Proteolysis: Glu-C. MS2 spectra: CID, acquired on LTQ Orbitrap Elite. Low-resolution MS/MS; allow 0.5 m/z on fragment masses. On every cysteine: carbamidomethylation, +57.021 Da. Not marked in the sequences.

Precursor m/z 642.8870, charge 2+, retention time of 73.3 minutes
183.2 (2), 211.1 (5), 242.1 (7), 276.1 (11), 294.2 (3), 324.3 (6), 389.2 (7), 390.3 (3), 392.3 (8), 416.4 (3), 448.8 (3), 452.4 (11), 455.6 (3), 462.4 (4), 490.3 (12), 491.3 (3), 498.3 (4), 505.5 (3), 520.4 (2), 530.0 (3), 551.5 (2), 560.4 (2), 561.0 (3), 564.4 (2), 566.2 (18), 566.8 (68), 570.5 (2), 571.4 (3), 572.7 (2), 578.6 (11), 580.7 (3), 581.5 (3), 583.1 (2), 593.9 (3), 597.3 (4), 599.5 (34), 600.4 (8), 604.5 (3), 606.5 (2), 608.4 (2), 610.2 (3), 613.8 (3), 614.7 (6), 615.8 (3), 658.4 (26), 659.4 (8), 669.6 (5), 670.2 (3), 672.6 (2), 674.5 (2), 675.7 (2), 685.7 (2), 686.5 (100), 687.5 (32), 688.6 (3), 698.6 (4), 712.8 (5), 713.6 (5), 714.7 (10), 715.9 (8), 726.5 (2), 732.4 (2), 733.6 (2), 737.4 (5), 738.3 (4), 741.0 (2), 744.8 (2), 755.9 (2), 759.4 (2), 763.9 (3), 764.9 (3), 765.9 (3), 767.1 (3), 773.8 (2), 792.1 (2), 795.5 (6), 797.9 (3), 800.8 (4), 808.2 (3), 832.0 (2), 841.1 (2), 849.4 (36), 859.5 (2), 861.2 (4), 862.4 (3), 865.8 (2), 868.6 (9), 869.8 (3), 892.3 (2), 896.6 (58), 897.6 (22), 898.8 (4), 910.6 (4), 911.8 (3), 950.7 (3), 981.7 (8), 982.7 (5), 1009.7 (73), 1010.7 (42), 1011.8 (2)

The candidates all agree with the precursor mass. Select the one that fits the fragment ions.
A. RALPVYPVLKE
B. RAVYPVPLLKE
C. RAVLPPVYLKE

The answer is B, RAVYPVPLLKE.

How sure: 99%
Peak labels: b6 (686.5), b9 (1009.7), b8 (896.6), b9 13C (1010.7), y5 (599.5), b6 13C (687.5), a6 (658.4), b8 13C (897.6), b4 (490.3), y2 (276.1), a8 (868.6), y5 13C (600.4), b7++ (392.3), a9 (981.7), y7 (795.5), y6 (698.6), a4 (462.4), b4 13C (491.3)